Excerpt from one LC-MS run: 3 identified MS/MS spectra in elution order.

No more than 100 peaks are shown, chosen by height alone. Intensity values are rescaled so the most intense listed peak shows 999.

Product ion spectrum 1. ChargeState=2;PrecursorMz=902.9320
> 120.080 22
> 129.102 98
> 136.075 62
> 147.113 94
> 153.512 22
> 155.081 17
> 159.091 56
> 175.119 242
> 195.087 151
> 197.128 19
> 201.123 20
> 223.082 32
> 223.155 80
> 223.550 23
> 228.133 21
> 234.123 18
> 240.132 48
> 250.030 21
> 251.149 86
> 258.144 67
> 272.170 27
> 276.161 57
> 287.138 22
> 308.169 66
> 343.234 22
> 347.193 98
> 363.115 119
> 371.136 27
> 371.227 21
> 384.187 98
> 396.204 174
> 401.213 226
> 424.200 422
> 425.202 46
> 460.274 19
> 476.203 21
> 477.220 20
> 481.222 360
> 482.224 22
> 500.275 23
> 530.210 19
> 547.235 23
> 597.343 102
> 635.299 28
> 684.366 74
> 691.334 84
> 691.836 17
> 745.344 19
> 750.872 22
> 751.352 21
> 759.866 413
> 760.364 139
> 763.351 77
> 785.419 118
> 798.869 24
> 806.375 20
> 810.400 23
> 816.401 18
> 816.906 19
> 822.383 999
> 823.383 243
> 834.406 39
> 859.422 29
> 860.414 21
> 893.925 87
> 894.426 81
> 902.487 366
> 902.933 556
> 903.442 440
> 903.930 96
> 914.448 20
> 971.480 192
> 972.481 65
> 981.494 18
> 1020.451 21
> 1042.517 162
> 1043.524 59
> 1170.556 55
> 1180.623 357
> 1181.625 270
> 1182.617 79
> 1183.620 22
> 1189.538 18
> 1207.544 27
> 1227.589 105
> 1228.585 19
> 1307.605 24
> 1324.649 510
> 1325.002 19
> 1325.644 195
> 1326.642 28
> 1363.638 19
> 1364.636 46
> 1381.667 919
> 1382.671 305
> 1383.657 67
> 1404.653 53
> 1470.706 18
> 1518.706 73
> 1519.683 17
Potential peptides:
- [Delta:H(2)C(2)]-M[Oxidation]LHGPGQAGETSPVPER, good, 90%
Matched peaks: 175.119 is y1; 401.213 is y3; 500.275 is y4; 597.343 is y5; 684.366 is y6; 785.419 is y7; 914.448 is y8; 971.480 is y9; 1042.517 is y10; 1170.556 is y11; 1227.589 is y12; 1324.649 is y13; 1381.667 is y14; 691.334 is y14^2; 1518.706 is y15; 759.866 is y15^2; 816.401 is y16^2; 287.138 is b2; 424.200 is b3; 481.222 is b4; 635.299 is b6; 763.351 is b7; 834.406 is b8; 1020.451 is b10; 1404.653 is b14; 751.352 is b15^2; 384.187 is y3-17; 1307.605 is y13-17; 1363.638 is y14-18; 1364.636 is y14-17; 750.872 is y15-18^2; 745.344 is b7-18; 396.204 is a3; 893.925 is prec-18^2; 902.933 is prec^2; 155.081 is int(GP); 195.087 is int(HG); 197.128 is int(PV); 223.155 is int(LH-28); 251.149 is int(LH); 308.169 is int(LHG); 425.202 is b3 isotope; 482.224 is b4 isotope; 691.836 is y14^2 isotope; 760.364 is y15^2 isotope; 816.906 is y16^2 isotope; 894.426 is prec-18^2 isotope; 903.442 is prec^2 isotope; 972.481 is y9 isotope; 1043.524 is y10 isotope; 1228.585 is y12 isotope; 1325.644 is y13 isotope; 1326.642 is y13 2nd isotope; 1382.671 is y14 isotope

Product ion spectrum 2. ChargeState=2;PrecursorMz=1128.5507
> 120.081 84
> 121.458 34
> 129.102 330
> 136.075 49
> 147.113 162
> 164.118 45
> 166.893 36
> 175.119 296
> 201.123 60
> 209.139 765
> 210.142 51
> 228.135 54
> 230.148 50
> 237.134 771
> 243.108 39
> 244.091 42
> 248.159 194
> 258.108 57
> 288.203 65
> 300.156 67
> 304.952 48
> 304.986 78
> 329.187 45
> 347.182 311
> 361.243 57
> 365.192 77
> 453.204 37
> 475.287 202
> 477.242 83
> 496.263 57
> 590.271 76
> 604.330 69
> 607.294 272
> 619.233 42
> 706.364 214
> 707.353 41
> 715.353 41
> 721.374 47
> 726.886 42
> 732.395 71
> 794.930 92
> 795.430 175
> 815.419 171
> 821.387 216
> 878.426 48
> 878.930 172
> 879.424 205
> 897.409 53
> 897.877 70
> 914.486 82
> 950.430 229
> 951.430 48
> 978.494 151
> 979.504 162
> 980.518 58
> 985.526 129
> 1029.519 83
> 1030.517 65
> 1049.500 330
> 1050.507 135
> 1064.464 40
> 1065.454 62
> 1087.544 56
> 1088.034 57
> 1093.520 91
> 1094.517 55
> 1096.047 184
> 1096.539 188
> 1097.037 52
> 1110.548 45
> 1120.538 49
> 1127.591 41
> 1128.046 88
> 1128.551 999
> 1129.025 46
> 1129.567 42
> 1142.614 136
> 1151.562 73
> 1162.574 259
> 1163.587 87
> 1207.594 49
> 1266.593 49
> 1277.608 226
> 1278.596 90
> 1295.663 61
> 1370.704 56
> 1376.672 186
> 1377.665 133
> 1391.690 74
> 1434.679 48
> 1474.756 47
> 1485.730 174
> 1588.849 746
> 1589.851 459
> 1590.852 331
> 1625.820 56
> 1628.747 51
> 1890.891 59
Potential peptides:
- HVQNQVDEVIDVM[Oxidation]QENITK selected as M+1, firm, 99%
Matched peaks: 147.113 is y1; 248.159 is y2; 361.243 is y3; 475.287 is y4; 604.330 is y5; 732.395 is y6; 879.424 is y7; 978.494 is y8; 1093.520 is y9; 1890.891 is y16; 237.134 is b2; 365.192 is b3; 607.294 is b5; 706.364 is b6; 821.387 is b7; 950.430 is b8; 1049.500 is b9; 1162.574 is b10; 1277.608 is b11; 1376.672 is b12; 129.102 is y1-18; 230.148 is y2-18; 715.353 is y6-17; 815.419 is y7-64; 1029.519 is y9-64; 347.182 is b3-18; 590.271 is b5-17; 209.139 is a2; 1096.047 is prec-64^2; 1128.046 is prec^2; 228.135 is int(VQ); 243.108 is int(QN); 244.091 is int(EN); 258.108 is int(QE); 210.142 is a2 isotope; 951.430 is b8 isotope; 979.504 is y8 isotope; 1030.517 is y9-64 isotope; 1050.507 is b9 isotope; 1094.517 is y9 isotope; 1096.539 is prec-64^2 isotope; 1097.037 is prec-64^2 2nd isotope; 1128.551 is prec^2 isotope; 1163.587 is b10 isotope; 1377.665 is b12 isotope

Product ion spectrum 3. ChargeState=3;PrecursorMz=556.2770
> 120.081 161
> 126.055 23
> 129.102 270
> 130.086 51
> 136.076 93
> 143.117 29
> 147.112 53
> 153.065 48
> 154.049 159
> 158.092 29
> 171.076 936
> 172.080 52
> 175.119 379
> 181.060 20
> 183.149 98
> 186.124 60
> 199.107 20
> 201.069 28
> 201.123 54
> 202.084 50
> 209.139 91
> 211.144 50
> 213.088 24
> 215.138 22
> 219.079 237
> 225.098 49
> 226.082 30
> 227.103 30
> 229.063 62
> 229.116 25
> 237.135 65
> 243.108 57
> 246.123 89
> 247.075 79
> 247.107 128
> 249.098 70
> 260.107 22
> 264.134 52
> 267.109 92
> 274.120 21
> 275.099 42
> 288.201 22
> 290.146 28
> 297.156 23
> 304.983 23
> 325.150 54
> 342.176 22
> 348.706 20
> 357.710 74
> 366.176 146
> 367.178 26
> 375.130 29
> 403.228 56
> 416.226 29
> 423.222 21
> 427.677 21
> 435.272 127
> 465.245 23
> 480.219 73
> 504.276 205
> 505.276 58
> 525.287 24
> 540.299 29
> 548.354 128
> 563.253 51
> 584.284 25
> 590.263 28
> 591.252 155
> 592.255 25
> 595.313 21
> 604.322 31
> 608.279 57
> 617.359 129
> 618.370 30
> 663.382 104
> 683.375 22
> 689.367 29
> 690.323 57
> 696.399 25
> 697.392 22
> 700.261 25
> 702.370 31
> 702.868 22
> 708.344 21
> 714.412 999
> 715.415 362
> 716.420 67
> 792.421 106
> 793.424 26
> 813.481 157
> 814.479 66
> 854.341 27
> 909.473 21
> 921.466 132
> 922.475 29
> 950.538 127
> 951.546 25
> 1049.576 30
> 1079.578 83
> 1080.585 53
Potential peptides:
- N[Deamidated]MQNVEHVPLTLDR, good, 90%
Matched peaks: 175.119 is y1; 290.146 is y2; 403.228 is y3; 504.276 is y4; 617.359 is y5; 714.412 is y6; 357.710 is y6^2; 813.481 is y7; 950.538 is y8; 1079.578 is y9; 540.299 is y9^2; 247.075 is b2; 375.130 is b3; 854.341 is b7; 427.677 is b7^2; 158.092 is y1-17; 696.399 is y6-18; 697.392 is y6-17; 348.706 is y6-18^2; 702.370 is y12-17^2; 229.063 is b2-18; 700.261 is b6-17; 219.079 is a2; 342.176 is int(QNV); 366.176 is int(VEH); 465.245 is int(VEHV); 480.219 is int(NVEH); 367.178 is int(VEH) isotope; 505.276 is y4 isotope; 702.868 is y12-17^2 isotope; 715.415 is y6 isotope; 716.420 is y6 2nd isotope; 814.479 is y7 isotope; 951.546 is y8 isotope; 1080.585 is y9 isotope

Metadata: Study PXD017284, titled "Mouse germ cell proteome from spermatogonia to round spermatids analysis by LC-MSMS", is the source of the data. Sample species: Mus musculus. Sample details: material: male germ cells; time: round spermatids; fraction: fraction 1. Digestion of the proteins employed trypsin. Instrument: Q Exactive HF; fragmentation: HCD.